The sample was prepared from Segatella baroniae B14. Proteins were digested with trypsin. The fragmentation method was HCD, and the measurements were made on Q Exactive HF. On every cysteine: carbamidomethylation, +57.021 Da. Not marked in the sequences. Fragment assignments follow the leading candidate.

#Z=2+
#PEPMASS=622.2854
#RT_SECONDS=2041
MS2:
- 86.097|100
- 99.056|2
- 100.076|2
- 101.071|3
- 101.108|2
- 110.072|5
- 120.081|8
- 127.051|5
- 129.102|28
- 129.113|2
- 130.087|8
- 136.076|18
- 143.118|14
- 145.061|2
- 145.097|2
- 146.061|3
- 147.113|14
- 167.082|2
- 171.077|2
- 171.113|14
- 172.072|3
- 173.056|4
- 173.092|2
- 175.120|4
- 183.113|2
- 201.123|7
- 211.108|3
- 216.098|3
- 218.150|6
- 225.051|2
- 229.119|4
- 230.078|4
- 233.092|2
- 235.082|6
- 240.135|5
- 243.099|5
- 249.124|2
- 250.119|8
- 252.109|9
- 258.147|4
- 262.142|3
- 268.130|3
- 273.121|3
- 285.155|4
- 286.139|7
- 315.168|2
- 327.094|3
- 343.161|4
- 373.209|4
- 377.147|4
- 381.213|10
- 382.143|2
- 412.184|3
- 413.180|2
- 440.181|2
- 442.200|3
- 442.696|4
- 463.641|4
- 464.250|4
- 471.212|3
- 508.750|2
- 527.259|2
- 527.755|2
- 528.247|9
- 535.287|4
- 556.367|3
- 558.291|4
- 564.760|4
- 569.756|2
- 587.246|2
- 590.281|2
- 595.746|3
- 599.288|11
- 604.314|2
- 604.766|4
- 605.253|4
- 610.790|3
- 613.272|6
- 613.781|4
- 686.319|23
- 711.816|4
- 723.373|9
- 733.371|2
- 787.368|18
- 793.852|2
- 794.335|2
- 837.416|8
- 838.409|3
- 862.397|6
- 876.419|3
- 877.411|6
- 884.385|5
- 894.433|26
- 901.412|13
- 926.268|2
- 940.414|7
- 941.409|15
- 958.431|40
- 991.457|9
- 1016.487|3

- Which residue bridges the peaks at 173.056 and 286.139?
  Subtraction gives 113.083, which matches the residue mass of leucine or isoleucine (L/I) (113.084).

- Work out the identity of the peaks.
  147.113	y_1 +K
218.150	y_2 +A
381.213	y_3 +Y
528.247	y_4 +M(ox)
599.288	y_5 +A
686.319	y_6 +S
787.368	y_7 +T
901.412	y_8 +N
958.431	y_9 +G
173.056	b_2 +GD
286.139	b_3 +I
343.161	b_4 +G
129.102	y_1-H2O
130.087	y_1-NH3
201.123	y_2-NH3
464.250	y_4-CH4SO
535.287	y_5-CH4SO
837.416	y_8-CH4SO
884.385	y_8-NH3
442.200	y_8-H2O 2+
442.696	y_8-NH3 2+
894.433	y_9-CH4SO
940.414	y_9-H2O
941.409	y_9-NH3
527.259	y_10-H2O 2+
268.130	b_3-H2O
440.181	b_5-NH3
145.061	a_2
258.147	a_3
315.168	a_4
143.118	int(IG-CO)
171.113	int(IG)
172.072	int(GN)
216.098	int(NT)
229.119	int(DI)
273.121	int(GNT)
285.155	int(IGN)
382.143	int(AM(ox)Y)
86.097	imm. L/I
101.108	imm. K
136.076	imm. Y

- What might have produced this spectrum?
  GDIGNTSAM(ox)YAK (confidence 99%)

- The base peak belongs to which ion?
  The signal at m/z 86.097 corresponds to imm. L/I, namely the immonium ion of leucine or isoleucine.

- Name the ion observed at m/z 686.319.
  m/z 686.319 is y_6: the last 6 residues (SAMYAK), charge 1+.

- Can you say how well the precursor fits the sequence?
  The calculated m/z comes out at 622.2848, for an error of +1.0 ppm.

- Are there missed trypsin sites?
  Zero missed sites.